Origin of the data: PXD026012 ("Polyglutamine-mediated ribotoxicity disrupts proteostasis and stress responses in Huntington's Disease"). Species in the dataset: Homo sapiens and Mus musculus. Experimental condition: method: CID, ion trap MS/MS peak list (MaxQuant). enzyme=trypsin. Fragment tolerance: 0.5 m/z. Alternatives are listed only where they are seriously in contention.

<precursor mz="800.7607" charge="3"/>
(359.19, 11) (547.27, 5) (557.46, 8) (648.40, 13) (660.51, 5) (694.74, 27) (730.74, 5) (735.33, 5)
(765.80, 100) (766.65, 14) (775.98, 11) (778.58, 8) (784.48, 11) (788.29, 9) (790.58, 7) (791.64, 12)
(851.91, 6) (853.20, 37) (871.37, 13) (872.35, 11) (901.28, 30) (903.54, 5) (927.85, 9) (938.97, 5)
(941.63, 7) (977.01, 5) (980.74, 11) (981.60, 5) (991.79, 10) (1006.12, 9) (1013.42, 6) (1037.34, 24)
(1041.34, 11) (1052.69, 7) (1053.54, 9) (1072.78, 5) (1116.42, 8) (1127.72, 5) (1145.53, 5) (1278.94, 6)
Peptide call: [+57.0215]-FDVQLKDLEKWQNNLLPSR
Match probability: 0.60
Lower-ranked matches: FD[+57.0215]VQLKDLEKWQNNLLPSR (0.10)
Localization is not certain.
Precursor neutral mass: 2399.260 Da
Fragment ions under the best match: 694.74 (y17^3) | 871.37 (y14^2) | 1041.34 (y17^2) | 359.19 (y3) | 991.79 (y16^2) | 927.85 (y15^2) | 788.29 (b6) | 941.63 (y8) | 851.91 (b13^2) | 1127.72 (y9) | 547.27 (b4) | 1145.53 (b9) | 903.54 (b7) | 730.74 (b11^2) | 660.51 (b5)